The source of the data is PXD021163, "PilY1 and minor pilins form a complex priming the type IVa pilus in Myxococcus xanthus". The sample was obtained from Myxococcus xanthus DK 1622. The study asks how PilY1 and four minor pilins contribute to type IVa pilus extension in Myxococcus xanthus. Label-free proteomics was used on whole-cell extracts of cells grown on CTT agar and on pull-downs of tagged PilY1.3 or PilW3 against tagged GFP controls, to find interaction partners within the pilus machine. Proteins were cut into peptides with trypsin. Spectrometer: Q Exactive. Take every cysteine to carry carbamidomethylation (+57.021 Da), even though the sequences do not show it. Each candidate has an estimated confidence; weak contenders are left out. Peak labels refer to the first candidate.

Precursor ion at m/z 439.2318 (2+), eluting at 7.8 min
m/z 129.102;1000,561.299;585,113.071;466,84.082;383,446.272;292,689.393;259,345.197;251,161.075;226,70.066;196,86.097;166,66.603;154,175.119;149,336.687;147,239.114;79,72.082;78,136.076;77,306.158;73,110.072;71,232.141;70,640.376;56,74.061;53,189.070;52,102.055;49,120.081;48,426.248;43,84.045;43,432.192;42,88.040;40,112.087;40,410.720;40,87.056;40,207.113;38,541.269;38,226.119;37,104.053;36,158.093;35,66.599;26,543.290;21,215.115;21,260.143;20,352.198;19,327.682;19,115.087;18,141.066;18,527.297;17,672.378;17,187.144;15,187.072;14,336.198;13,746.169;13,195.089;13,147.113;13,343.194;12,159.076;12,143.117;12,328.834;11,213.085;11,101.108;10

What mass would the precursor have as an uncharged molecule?
(m/z − 1.00728) × 2 = 876.449 Da.

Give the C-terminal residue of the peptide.
Arginine, i.e. R.

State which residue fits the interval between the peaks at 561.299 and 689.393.
Difference 128.094, in line with lysine (K) (residue mass 128.095).

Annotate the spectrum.
175.119 -> y1 +R; 232.141 -> y2 +G; 446.272 -> y4 +TL; 561.299 -> y5 +D; 689.393 -> y6 +K; 345.197 -> y6 2+; 410.720 -> y7 2+ +M; 189.070 -> b2 +GM; 432.192 -> b4 +KD; 158.093 -> y1-NH3; 215.115 -> y2-NH3; 543.290 -> y5-H2O; 336.198 -> y6-H2O 2+; 336.687 -> y6-NH3 2+; 161.075 -> a2; 260.143 -> int. MK; 74.061 -> imm. T; 84.082 -> imm. K-NH3; 86.097 -> imm. L/I; 88.040 -> imm. D; 101.108 -> imm. K; 104.053 -> imm. M; 112.087 -> imm. R-NH3

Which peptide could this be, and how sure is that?
GMKDTLGR 0.99

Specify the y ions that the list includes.
y1, y2, y4, y5, y6 and y7.